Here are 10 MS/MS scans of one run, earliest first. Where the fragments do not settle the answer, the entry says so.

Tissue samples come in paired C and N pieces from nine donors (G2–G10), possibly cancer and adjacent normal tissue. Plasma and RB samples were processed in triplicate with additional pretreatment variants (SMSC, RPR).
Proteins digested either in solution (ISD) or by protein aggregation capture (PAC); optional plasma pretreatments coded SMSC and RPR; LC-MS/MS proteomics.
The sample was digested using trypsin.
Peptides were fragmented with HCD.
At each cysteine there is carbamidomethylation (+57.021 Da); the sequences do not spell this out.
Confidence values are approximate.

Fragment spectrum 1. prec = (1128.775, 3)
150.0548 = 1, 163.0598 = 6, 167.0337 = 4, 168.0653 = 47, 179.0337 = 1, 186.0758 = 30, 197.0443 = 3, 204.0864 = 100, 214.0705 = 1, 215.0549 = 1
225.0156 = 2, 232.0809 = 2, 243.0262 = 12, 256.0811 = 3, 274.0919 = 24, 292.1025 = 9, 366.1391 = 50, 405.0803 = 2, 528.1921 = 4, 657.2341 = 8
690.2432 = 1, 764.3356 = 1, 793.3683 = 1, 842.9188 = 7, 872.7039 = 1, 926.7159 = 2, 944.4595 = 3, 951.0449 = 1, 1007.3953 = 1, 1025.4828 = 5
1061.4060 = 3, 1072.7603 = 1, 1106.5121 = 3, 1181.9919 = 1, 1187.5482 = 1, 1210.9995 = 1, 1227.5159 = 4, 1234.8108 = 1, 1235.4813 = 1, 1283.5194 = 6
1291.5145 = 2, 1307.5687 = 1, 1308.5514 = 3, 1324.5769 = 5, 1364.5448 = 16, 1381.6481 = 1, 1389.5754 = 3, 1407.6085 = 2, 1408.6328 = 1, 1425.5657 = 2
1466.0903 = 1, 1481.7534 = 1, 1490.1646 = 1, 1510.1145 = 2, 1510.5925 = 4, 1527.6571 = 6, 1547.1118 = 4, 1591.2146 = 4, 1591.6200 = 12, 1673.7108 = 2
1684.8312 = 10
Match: unidentified
Neutral mass: 3383.303 Da

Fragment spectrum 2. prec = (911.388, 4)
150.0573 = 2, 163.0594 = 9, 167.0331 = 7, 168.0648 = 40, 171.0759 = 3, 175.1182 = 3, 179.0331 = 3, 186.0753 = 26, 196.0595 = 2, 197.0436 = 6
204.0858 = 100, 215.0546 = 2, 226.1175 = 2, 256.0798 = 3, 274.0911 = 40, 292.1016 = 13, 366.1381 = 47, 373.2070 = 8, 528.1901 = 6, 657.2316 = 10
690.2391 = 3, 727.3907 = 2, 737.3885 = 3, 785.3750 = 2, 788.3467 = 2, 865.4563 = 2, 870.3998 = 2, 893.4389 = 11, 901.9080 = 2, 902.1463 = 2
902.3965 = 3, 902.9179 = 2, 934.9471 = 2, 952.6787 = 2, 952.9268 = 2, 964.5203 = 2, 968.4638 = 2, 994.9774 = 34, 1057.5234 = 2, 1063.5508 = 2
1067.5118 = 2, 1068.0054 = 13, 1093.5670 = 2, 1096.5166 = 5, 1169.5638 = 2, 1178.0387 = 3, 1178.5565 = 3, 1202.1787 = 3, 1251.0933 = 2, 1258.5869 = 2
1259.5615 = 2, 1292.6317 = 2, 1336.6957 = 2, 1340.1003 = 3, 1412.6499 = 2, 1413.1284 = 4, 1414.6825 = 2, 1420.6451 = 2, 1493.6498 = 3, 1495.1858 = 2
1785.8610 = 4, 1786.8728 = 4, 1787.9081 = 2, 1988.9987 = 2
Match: N[Glycan:HexNAc3Hex5Fuc1NeuAc1]STFGSVEVHNLQPEK 0.90
Modified residues: an N-glycan of composition HexNAc3Hex5Fuc1NeuAc1 on N1 | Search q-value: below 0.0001 | Neutral mass: 3641.523 Da
Peaks accounted for:
ox HexNAc	204.0858
ox HexHexNAc	366.1381
ox NeuAc-H2O	274.0911
ox HexNAc-2H2O	168.0648
Y1++	994.9774
ox HexNAc-H2O	186.0753
ox NeuAc	292.1016
Y1+Fuc++	1068.0054
Y0++	893.4389
ox HexHexNAcNeuAc	657.2316
y(3)	373.2070
ox Hex2HexNAc	528.1901
Y2++	1096.5166
Y0 iso1	1786.8728
Y0	1785.8610
y(12)	1336.6957
y(7)	865.4563
internal QP	226.1175
Y2+Fuc++	1169.5638
Y4++	1258.5869
Y3+++	785.3750
y(8)	964.5203
y(9)	1093.5670

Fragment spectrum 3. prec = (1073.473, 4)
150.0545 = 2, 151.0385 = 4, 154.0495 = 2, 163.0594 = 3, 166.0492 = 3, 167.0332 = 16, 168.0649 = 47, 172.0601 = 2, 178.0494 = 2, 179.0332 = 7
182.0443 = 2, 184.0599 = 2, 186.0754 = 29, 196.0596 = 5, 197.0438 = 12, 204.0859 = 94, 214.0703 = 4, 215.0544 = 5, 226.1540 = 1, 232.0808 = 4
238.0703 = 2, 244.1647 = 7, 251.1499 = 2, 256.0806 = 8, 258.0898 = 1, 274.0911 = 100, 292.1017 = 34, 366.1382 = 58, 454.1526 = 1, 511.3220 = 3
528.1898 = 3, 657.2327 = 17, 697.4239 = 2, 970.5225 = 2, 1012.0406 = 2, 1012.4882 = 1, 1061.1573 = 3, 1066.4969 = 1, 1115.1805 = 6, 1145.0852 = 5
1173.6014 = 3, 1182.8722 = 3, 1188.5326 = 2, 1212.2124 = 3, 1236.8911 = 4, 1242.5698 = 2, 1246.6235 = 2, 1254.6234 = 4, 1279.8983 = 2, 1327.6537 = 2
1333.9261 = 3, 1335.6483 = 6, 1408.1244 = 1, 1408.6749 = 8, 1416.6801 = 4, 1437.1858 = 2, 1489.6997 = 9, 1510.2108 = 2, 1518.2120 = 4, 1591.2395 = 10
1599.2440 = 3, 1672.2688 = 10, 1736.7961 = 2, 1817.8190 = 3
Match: unknown
Neutral mass: 4289.863 Da

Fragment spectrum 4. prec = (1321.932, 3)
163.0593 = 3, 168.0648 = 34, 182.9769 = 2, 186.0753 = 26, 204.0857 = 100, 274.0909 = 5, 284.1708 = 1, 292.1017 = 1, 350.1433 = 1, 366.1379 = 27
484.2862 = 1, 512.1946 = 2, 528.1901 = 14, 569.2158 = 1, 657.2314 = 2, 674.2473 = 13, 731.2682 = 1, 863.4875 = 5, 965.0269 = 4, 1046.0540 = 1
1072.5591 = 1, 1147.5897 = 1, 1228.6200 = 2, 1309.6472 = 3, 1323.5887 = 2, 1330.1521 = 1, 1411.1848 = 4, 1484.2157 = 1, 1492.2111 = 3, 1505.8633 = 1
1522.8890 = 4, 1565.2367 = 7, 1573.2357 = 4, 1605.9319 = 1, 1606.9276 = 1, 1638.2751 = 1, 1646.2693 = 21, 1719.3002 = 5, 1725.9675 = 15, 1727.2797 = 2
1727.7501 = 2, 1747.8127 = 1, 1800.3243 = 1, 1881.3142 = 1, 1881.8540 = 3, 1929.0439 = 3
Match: unidentified
Neutral mass: 3962.774 Da

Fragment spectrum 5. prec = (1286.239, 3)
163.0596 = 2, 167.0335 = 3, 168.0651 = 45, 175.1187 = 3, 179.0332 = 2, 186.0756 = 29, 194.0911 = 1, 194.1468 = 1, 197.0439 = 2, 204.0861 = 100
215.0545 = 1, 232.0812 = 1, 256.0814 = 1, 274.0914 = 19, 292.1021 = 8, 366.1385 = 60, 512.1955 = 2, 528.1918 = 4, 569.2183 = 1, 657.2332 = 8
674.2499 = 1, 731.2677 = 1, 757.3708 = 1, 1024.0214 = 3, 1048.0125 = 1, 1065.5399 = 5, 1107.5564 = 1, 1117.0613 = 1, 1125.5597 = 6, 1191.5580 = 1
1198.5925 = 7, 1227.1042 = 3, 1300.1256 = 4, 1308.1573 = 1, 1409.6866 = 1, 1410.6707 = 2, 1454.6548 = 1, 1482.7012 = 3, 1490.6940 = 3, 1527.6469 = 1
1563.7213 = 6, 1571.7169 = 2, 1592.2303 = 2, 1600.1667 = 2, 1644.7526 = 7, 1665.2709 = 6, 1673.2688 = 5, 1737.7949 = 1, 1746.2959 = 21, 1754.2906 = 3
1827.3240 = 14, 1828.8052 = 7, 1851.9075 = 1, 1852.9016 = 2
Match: not identified
Neutral mass: 3855.695 Da

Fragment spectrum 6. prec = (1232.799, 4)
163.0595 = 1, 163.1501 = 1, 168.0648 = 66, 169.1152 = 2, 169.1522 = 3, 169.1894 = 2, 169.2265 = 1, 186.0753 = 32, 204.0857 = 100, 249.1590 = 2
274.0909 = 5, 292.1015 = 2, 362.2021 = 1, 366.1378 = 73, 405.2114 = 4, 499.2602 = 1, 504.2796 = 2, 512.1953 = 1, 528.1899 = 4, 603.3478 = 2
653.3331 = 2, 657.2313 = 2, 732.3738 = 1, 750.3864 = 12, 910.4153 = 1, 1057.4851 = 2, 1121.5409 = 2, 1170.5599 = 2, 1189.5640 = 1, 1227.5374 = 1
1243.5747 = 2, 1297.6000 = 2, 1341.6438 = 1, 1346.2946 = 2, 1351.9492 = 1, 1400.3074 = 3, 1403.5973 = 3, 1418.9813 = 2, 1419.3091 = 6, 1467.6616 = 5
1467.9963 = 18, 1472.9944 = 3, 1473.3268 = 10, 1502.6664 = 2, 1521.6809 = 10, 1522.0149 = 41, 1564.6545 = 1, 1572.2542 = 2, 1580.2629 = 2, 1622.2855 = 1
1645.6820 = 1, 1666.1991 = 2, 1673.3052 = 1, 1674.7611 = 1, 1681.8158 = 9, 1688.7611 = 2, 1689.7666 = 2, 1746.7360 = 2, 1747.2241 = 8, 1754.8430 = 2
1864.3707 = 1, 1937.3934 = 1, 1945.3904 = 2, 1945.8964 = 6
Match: YIQVVYLHNNNISVVGSSDFCPPGHNTK, glycosylated (about 1769 Da of glycan, composition uncertain) 0.90
Neutral mass: 4927.167 Da
Peaks accounted for:
ox HexNAc	204.0857
ox HexHexNAc	366.1378
ox HexNAc-2H2O	168.0648
ox HexNAc-H2O	186.0753
y(7)	750.3864
Y1++	1681.8158
Y4++ iso1	1945.8964
ox Hex2HexNAc	528.1899
b(3)	405.2114
y(13)	1403.5973
b(4)	504.2796
y(6)	653.3331
Y1+Fuc++	1754.8430
y(14)	1502.6664
y(9)	1057.4851
a(2)	249.1590
y(16) iso1	1689.7666
Y0++	1580.2629
Y4++	1945.3904
y(16)	1688.7611
Y1+++	1121.5409
b(5)	603.3478
y(8)	910.4153
Y3++	1864.3707
b(11)-NH3	1341.6438
y(7)-H2O	732.3738
y(3)	362.2021
y(4)	499.2602
ox HexHexNAcFuc	512.1953

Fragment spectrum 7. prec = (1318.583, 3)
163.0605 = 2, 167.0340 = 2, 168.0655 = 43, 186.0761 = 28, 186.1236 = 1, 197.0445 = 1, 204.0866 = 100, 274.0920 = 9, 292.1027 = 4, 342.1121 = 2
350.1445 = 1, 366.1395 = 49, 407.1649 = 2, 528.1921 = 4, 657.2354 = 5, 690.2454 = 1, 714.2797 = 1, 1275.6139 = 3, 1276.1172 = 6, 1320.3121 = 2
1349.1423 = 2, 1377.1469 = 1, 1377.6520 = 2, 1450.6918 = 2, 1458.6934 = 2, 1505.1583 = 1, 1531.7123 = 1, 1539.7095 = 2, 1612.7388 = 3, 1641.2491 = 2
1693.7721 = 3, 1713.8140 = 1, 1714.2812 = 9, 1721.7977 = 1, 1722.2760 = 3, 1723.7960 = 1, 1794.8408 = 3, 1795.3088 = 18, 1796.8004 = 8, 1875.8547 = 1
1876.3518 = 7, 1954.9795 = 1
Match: none found
Neutral mass: 3952.727 Da

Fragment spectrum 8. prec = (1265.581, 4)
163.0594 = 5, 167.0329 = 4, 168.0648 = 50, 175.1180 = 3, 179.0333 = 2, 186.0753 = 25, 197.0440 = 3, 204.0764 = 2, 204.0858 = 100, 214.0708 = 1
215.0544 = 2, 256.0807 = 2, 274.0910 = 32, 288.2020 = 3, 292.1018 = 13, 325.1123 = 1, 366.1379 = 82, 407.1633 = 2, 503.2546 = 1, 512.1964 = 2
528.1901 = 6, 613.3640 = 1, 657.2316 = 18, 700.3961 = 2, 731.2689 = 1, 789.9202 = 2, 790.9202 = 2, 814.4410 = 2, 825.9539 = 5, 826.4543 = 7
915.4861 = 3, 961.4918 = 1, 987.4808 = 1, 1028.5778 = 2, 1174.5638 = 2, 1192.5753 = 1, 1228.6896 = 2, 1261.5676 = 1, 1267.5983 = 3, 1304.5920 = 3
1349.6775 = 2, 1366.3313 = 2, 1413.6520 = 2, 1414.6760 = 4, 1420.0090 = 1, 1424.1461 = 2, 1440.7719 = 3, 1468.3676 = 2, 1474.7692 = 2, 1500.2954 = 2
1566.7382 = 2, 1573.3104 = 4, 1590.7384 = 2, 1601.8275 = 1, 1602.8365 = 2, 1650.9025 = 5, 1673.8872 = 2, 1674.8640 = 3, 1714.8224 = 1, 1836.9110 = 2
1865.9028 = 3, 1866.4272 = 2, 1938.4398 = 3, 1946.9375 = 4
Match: RSN[Glycan:HexNAc5Hex5Fuc1NeuAc1]YTPITNVPPEVTVLTNSPVELR 0.90
Modified residues: an N-glycan of composition HexNAc5Hex5Fuc1NeuAc1 on N3 | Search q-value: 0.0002 | Neutral mass: 5058.295 Da
Peaks accounted for:
ox HexNAc	204.0858
ox HexHexNAc	366.1379
ox HexNAc-2H2O	168.0648
ox NeuAc-H2O	274.0910
ox HexNAc-H2O	186.0753
ox HexHexNAcNeuAc	657.2316
ox NeuAc	292.1018
y(15)++ iso1	826.4543
ox Hex2HexNAc	528.1901
y(15)++	825.9539
y(15)	1650.9025
Y1+Fuc++	1573.3104
Y2+Fuc++	1674.8640
y(8)	915.4861
y(2)	288.2020
y(1)	175.1180
y(6)	700.3961
y(9)	1028.5778
ox HexHexNAcFuc	512.1964
Y1++	1500.2954
y(11)	1228.6896
y(7)	814.4410
Y2++	1601.8275
y(5)	613.3640

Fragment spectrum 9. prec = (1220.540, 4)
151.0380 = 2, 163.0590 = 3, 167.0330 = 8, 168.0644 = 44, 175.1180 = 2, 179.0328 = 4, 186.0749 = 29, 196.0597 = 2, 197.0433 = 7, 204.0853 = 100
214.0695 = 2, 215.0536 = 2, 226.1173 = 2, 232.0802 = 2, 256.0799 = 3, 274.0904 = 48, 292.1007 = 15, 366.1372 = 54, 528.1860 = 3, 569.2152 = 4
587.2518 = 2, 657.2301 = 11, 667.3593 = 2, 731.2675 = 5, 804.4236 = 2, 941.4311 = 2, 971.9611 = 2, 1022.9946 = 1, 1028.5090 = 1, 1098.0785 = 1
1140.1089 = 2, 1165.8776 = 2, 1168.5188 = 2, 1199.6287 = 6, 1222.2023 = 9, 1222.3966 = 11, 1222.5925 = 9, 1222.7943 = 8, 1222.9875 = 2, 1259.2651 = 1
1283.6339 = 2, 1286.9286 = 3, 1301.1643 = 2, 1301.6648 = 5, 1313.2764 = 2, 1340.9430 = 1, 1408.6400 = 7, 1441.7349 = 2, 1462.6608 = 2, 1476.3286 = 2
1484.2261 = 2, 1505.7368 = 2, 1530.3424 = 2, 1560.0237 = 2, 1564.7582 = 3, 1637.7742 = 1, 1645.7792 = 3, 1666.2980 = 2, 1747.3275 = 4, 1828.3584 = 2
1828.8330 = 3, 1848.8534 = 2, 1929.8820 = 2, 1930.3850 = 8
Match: unknown
Neutral mass: 4878.131 Da

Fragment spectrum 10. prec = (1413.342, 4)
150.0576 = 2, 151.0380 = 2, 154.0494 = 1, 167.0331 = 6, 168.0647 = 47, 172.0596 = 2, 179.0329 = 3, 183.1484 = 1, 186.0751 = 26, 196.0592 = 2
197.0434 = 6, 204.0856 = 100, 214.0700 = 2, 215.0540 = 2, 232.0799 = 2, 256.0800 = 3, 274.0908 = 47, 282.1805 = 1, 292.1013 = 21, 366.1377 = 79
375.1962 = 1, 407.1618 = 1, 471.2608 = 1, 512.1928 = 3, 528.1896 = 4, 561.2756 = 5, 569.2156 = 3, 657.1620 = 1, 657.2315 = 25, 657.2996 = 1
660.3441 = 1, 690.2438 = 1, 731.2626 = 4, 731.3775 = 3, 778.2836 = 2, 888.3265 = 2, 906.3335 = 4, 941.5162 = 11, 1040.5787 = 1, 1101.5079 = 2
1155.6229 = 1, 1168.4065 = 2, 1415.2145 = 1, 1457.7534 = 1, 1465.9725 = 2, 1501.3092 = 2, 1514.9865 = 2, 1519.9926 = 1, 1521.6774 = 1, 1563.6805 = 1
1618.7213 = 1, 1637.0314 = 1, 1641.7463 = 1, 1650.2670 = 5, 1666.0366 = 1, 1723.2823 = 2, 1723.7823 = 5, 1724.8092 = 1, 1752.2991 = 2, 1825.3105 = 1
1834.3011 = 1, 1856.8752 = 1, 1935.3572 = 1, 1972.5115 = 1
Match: M[Oxidation]HYDQSQPPYYN[Glycan:HexNAc5Hex5Fuc1NeuAc2]VTAMNVPIAVWNGGK 0.90
Modified residues: oxidation on M1 and an N-glycan of composition HexNAc5Hex5Fuc1NeuAc2 on N12 | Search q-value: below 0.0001 | Neutral mass: 5649.339 Da
Peaks accounted for:
ox HexNAc	204.0856
ox HexHexNAc	366.1377
ox HexNAc-2H2O	168.0647
ox NeuAc-H2O	274.0908
ox HexNAc-H2O	186.0751
ox HexHexNAcNeuAc	657.2315
ox NeuAc	292.1013
y(9)	941.5162
Y1++	1650.2670
Y1+Fuc++ iso1	1723.7823
y(5)	561.2756
b(7)	906.3335
ox Hex2HexNAc	528.1896
y(7)	731.3775
ox HexHexNAcFuc	512.1928
b(7)-H2O	888.3265
b(6)	778.2836
Y1+Fuc++	1723.2823
y(9)++	471.2608
y(6)	660.3441
internal PIA	282.1805
y(14)	1457.7534
y(4)	375.1962
y(10)	1040.5787